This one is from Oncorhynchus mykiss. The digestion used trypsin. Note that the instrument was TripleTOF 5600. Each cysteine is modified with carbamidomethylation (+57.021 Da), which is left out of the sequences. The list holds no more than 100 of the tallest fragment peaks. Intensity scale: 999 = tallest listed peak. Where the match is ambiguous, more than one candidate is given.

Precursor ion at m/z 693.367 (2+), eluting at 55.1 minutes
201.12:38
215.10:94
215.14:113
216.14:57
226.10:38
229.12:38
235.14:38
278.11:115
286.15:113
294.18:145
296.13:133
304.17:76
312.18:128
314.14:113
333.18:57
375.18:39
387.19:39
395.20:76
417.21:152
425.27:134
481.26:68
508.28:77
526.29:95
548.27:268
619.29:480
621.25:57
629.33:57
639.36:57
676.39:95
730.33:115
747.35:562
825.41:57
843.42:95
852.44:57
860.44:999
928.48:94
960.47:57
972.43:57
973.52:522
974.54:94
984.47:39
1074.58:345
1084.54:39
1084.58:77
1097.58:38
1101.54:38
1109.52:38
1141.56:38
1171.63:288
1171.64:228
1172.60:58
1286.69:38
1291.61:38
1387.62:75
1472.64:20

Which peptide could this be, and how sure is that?
#1 VDPTLLQAMNQR (near certain, 99%)

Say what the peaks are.
215.10 -> b2, 286.15 -> y2-NH3, 314.14 -> internal DPT, 395.20 -> b4-H2O, 508.28 -> b5-H2O, 526.29 -> b5, 548.27 -> y4, 619.29 -> y5, 639.36 -> b6, 730.33 -> y6-NH3, 747.35 -> y6, 843.42 -> y7-NH3, 860.44 -> y7, 973.52 -> y8, 1074.58 -> y9, 1171.63 -> y10

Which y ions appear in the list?
y4, y5, y6, y7, y8, y9 and y10.

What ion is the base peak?
That's y7 at m/z 860.44, in other words the last 7 residues (LQAMNQR), charge 1+.